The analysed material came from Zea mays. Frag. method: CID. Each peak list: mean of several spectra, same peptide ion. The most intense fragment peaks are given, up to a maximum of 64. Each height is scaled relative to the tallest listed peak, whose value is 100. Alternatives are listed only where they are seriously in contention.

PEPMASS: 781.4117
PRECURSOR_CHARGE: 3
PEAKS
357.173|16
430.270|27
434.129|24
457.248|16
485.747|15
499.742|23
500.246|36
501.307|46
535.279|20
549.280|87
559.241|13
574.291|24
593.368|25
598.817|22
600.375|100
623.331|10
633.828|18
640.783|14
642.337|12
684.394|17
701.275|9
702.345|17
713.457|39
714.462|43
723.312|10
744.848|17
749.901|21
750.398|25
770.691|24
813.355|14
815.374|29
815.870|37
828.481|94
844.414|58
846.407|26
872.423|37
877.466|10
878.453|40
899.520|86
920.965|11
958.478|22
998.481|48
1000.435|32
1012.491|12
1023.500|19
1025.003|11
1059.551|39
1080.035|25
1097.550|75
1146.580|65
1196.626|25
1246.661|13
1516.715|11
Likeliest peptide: ALLEKEC[Carbamidomethyl]PGVVSC[Carbamidomethyl]ADIVALAAR, near certain, 99%
Modified residues: carbamidomethylation on C7 and carbamidomethylation on C13
Monoisotopic mass: 2341.2134 Da
Cleavages seen: 13 of 21
Order taken from the database: A1-E4, K5-E6, P8-G9, L19-R22
Fragment matches:
430.270	y4
434.129	internal SC[Carbamidomethyl]AD
499.742	b9++
501.307	y5
549.280	b10++
598.817	b11++
600.375	y6
623.331	y12++
642.337	b12++
684.394	b6
713.457	y7
749.901	y15++
750.398	y15++ 13C
815.374	b15++
815.870	b15++ 13C
828.481	y8
844.414	b7
899.520	y9
958.478	y18++
998.481	b9
1059.551	y10
1097.550	b10
1146.580	y11
1196.626	b11